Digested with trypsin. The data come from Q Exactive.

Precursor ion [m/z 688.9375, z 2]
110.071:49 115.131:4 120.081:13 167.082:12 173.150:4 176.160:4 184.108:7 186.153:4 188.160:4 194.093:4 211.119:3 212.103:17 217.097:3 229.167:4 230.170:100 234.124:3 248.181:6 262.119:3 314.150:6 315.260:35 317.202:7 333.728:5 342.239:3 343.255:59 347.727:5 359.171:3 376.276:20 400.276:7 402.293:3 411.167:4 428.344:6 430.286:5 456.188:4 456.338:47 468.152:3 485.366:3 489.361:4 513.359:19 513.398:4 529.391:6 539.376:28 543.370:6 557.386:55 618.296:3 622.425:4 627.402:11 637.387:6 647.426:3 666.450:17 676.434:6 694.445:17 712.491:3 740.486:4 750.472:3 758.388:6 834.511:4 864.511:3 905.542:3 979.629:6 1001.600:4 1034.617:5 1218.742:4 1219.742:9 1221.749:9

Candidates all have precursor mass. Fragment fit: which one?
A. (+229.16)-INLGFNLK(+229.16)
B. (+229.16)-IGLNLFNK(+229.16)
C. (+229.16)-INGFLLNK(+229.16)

Answer: B, (+229.16)-IGLNLFNK(+229.16).

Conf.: almost certain
Peak identities: 230.17 is cleaved tag, 343.26 is b(1), 315.26 is a(1), 376.28 is y(1), 513.36 is b(3), 120.08 is imm F, 627.40 is b(4), 400.28 is b(2), 637.39 is y(3), 1034.62 is y(7), 740.49 is b(5), 1001.60 is b(7), 712.49 is a(5), 750.47 is y(4), 864.51 is y(5), 485.37 is a(3)